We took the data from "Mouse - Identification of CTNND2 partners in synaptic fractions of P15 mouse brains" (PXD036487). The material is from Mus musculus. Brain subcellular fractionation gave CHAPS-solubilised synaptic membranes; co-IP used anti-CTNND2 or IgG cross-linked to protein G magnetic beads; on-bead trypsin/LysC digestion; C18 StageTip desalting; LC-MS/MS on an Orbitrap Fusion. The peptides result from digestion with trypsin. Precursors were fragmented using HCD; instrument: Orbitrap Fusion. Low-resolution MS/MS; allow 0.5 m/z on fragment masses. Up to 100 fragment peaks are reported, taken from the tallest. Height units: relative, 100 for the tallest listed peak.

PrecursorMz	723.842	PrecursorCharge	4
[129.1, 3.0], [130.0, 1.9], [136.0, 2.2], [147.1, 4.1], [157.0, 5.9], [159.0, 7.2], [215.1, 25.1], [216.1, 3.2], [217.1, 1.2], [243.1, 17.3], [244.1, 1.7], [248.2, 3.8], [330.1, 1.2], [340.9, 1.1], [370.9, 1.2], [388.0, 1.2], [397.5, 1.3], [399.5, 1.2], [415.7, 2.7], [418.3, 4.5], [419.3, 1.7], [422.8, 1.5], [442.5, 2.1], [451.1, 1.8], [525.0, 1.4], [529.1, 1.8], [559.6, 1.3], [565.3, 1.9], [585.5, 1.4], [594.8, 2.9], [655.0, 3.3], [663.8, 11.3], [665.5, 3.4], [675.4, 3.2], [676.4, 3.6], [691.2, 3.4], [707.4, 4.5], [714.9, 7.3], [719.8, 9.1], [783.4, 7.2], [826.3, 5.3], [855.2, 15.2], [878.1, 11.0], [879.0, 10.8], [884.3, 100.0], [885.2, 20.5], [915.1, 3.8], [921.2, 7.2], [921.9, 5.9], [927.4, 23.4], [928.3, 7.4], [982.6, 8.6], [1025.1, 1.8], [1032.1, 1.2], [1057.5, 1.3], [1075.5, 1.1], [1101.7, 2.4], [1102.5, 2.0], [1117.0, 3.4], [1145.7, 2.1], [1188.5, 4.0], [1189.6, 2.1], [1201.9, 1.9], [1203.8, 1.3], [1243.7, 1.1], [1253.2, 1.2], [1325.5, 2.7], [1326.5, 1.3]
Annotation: y1 = 147.1 | y2 = 248.2 | y4 = 418.3 | y7 = 707.4 | y12 = 1188.5 | y12^2 = 594.8 | y19^2 = 982.6 | y24^3 = 855.2 | y25^3 = 884.3 | y26^3 = 927.4 | b2 = 243.1 | b7^2 = 415.7 | y1-18 = 129.1 | y25-18^3 = 878.1 | a2 = 215.1 | parent-18^4 = 719.8 | imm. Y = 136.0 | y4 iso1 = 419.3 | y12 iso1 = 1189.6
Best match: LESSEQRVPCSTSYHSSGLHSSDGITK - 99%
Modifications: none
Molecular formula: C119H190N36O46S
Bonds covered: 10 of 26
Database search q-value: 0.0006
Protein match: Phosphatase and actin regulator 1 (Phactr1, Q2M3X8)
Precursor neutral mass: 2891.339 Da